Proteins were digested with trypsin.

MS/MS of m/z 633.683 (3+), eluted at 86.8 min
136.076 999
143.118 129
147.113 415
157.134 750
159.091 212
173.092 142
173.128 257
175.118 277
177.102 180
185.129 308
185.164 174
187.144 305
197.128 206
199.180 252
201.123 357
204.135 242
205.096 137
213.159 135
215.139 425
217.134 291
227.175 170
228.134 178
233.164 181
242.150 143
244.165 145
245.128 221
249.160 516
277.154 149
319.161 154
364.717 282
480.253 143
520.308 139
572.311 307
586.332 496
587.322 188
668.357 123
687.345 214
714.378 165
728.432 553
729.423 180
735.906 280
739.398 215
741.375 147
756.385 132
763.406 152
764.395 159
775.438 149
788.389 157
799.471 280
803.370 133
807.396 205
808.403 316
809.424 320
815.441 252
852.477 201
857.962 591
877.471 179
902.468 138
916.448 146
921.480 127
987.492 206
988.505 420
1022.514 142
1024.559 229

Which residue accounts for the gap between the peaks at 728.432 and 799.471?
The gap equals 71.039 and corresponds to alanine (A), which has a residue mass of 71.037.

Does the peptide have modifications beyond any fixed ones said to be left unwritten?
No, there is none to report.

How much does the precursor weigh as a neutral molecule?
The m/z less the proton mass (1.00728), all multiplied by 3, is 1898.027 Da.

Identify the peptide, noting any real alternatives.
1. ALPFWEDKIAPALKDGK (99%)

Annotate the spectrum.
147.113 y_1, 157.134 a_2, 159.091 imm(W), 185.129 b_2, 204.135 y_2, 319.161 y_3, 364.717 y_7++, 572.311 y_15+++, 728.432 y_7, 735.906 y_13++, 799.471 y_8, 803.370 int PFWEDK, 857.962 y_15++, 987.492 b_8